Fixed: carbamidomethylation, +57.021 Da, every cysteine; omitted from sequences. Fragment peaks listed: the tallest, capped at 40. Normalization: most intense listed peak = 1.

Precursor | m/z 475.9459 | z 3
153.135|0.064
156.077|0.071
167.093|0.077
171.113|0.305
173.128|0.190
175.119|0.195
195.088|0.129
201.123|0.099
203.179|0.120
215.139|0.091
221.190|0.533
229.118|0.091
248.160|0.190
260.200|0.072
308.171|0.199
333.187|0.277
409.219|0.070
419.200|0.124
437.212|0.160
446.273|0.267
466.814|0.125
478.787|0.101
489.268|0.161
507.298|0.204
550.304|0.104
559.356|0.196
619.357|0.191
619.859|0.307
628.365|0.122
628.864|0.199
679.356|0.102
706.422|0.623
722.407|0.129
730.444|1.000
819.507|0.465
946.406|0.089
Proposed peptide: GLELGHIFLLGTR
Confidence: probable
Not ruled out: GLEIGHIFLLGTR - outside chance
I/L variants: identical fragment masses.
Modifications: none | Calculated mass: 1424.8140 Da | Share of listed intensity explained: 47% | Bond coverage: 9 of 12 | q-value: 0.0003 | Species: Aquifex aeolicus | Measured neutral mass: 1424.816 Da | Order not shown by the fragments: G1-L2, E3-L4, G11-T12
Annotated peaks (best match):
706.422: y6
819.507: y7
171.113: b2
333.187: y3
446.273: y4
507.298: y9²⁺
308.171: internal LGH
559.356: y5
175.119: y1
619.357: y11-H2O²⁺
437.212: internal ELGH
195.088: internal GH
628.365: y11²⁺
478.787: y8²⁺
167.093: internal GH-CO

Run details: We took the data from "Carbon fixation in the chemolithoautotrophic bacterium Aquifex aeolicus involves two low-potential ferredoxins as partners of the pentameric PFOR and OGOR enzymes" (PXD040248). Sample origin: Aquifex aeolicus. Conditions of this sample: strain: VF5; material: cells; medium: SME mineral medium with H2/CO2 and thiosulfate; time: late exponential phase; extract: soluble fraction. Protease: trypsin. Which instrument and fragmentation? Q Exactive and HCD.